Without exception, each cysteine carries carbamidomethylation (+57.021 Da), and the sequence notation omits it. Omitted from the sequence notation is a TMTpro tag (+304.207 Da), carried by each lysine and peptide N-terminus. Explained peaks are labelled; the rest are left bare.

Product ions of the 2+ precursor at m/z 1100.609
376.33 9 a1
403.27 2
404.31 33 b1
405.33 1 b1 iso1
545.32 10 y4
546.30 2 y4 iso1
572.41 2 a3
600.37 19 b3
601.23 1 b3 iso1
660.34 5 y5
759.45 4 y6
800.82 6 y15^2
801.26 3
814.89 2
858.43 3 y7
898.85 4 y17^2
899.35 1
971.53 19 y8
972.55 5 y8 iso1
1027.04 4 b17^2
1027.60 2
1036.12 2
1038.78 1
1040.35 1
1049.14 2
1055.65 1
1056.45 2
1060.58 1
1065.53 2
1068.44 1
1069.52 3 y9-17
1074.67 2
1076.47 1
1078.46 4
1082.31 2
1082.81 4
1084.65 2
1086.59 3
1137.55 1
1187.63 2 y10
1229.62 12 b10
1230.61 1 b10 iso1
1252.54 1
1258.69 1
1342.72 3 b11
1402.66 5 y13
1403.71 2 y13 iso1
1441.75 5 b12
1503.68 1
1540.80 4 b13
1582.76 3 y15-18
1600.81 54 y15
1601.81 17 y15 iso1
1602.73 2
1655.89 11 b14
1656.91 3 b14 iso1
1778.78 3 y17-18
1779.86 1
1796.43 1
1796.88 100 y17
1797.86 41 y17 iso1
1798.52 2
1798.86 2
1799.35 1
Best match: VPVPTGSATDLVVDLQRE 99%
Backbone bonds with an ion: 10 of 17; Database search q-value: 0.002; Taxon: Streptomyces formicae; Stretches of unproven order: P2-V3, P4-T5, G6-A8, T9-D10, L15-R17

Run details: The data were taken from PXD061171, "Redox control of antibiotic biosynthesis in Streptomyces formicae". Sample origin: Streptomyces formicae. Recorded for this sample: material: whole-cell biomass; medium: SFM agar; time: 5 days growth. Protease used: trypsin. Fragmentation by CID; spectra measured on Orbitrap Eclipse. Fragment masses are of low resolution, good to about 0.5 m/z.